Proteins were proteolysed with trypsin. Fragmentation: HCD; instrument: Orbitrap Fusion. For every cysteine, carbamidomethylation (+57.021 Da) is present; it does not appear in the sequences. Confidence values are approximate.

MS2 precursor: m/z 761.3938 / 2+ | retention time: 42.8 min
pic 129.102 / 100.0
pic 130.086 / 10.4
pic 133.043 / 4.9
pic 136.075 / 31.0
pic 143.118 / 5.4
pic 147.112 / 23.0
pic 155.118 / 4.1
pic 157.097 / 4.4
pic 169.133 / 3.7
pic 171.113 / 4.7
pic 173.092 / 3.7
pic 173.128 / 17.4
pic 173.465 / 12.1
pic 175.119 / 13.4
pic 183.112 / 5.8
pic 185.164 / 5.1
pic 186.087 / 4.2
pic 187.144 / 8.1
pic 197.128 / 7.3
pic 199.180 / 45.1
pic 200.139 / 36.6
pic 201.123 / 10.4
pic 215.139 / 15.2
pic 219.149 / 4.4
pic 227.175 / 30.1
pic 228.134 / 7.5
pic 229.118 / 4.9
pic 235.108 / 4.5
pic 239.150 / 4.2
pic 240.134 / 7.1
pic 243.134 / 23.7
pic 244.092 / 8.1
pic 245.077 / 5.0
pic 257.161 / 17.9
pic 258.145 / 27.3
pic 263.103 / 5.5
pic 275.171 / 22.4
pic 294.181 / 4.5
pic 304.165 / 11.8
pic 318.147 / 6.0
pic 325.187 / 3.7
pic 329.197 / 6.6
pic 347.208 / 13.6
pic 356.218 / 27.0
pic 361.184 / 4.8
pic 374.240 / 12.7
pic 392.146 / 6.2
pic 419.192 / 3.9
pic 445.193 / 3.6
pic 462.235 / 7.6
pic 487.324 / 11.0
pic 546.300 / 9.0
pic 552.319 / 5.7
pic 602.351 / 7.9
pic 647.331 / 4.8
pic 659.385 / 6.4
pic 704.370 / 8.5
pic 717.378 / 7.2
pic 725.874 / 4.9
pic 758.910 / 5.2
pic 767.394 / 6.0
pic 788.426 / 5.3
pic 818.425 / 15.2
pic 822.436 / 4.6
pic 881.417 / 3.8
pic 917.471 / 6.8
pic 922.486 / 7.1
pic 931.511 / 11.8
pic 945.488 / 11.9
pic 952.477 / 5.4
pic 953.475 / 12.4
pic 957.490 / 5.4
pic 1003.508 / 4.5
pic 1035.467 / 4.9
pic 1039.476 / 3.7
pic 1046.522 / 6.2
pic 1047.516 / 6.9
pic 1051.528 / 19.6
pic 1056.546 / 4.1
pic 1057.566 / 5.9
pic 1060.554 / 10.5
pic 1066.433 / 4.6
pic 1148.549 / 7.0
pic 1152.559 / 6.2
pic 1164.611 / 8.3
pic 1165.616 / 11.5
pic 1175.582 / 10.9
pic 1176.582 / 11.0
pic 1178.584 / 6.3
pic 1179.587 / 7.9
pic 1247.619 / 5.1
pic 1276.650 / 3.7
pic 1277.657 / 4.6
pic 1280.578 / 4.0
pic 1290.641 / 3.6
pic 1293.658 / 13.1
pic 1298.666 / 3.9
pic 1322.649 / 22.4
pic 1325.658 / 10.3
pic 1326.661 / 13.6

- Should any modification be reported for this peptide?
  No, none to report.

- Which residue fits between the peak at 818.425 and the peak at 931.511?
  A gap of 113.086 fits leucine or isoleucine (L/I), residue mass 113.084.

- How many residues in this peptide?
  The peptide has 13 residues.

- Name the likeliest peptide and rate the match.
  AKFDELTDDLVQK
Match probability: 99%

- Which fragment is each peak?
  129.102 [y1-H2O] | 130.086 [y1-NH3] | 147.112 [y1] | 183.112 [b2-NH3] | 200.139 [b2] | 257.161 [y2-H2O] | 258.145 [y2-NH3] | 275.171 [y2] | 329.197 [b3-H2O] | 347.208 [b3] | 374.240 [y3] | 392.146 [FDE internal] | 445.193 [LTDD internal] | 462.235 [b4] | 487.324 [y4] | 602.351 [y5] | 717.378 [y6] | 725.874 [y12^2+] | 818.425 [y7] | 931.511 [y8] | 1035.467 [b9] | 1060.554 [y9] | 1148.549 [b10] | 1175.582 [y10] | 1176.582 [y10 iso1] | 1247.619 [b11] | 1322.649 [y11]